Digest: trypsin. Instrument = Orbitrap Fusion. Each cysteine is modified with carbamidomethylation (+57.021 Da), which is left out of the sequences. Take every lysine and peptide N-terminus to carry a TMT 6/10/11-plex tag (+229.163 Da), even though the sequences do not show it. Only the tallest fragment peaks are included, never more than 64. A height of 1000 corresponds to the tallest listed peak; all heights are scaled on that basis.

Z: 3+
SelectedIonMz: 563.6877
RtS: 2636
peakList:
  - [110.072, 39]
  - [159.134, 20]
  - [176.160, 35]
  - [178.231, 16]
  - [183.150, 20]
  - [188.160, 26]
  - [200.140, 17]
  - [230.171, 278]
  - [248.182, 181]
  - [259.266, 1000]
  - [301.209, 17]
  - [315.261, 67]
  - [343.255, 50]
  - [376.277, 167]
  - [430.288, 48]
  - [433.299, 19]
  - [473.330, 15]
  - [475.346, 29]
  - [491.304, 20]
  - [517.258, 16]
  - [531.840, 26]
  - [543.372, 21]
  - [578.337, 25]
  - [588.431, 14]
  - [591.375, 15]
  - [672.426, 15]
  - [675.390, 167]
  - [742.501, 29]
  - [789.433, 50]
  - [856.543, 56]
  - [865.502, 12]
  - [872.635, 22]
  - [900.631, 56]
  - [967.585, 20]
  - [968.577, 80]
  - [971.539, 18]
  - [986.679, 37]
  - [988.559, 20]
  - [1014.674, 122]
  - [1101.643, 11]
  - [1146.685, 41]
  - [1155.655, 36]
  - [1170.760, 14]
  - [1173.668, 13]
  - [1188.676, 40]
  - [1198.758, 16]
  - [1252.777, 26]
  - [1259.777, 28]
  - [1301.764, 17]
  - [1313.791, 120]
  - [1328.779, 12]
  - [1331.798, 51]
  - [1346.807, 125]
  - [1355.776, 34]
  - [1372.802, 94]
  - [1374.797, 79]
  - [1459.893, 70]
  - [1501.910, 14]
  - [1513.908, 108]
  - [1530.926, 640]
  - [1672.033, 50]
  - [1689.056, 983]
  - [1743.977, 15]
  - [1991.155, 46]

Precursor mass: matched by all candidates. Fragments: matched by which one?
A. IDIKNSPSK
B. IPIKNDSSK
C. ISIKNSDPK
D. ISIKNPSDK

Best fit: D

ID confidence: 99%
Peaks accounted for: 230.17 -> intact tag | 315.26 -> a1 | 343.26 -> b1 | 376.28 -> y1 | 430.29 -> b2 | 491.30 -> y2 | 543.37 -> b3 | 578.34 -> y3 | 591.38 -> b7-NH3++ | 672.43 -> SIKN internal | 675.39 -> y4 | 789.43 -> y5 | 872.64 -> a4 | 900.63 -> b4 | 986.68 -> a5 | 1014.67 -> b5 | 1146.69 -> y6 | 1170.76 -> a7 | 1198.76 -> b7 | 1259.78 -> y7 | 1313.79 -> b8 | 1346.81 -> y8 | 1689.06 -> prec